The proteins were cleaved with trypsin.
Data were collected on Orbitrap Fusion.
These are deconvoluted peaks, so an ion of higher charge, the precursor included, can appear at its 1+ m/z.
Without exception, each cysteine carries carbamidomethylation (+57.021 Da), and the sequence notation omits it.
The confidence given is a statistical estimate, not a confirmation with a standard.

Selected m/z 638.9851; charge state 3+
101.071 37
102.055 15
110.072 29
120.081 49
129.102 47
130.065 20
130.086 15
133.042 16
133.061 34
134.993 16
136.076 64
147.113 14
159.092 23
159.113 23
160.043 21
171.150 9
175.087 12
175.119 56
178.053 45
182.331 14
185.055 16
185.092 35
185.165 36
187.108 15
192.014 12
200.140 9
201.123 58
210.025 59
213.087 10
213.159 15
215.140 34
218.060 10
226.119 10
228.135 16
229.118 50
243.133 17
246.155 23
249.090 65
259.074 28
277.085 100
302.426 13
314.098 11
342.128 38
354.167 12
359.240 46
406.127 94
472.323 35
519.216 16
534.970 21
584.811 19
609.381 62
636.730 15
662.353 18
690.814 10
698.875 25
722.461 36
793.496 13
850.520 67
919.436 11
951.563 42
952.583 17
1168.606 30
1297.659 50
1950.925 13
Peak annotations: y1 = 175.12, y2 = 246.16, y3 = 359.24, y4 = 472.32, y5 = 609.38, y6 = 722.46, y7 = 793.50, y8 = 850.52, y9 = 951.56, y11 = 1168.61, y11^2 = 584.81, y12 = 1297.66, y13^2 = 698.88, b2 = 277.09, b3 = 406.13, b4 = 519.22, b2-64 = 213.09, b2-18 = 259.07, b3-64 = 342.13, a2 = 249.09, int IV-28 = 185.17, int VE-28 = 201.12, int IV = 213.16, int EI-28 = 215.14, int GC = 218.06, int VE = 229.12, int EI = 243.13, immonium E = 102.06, immonium H = 110.07, immonium C(cam) = 133.04
Top hit: M(+15.99)EEIVEGCTGALHILAR 99%
Elemental formula: C80H135N23O27S2
Precursor mass error: -0.2 ppm
Precursor neutral mass: 1913.933 Da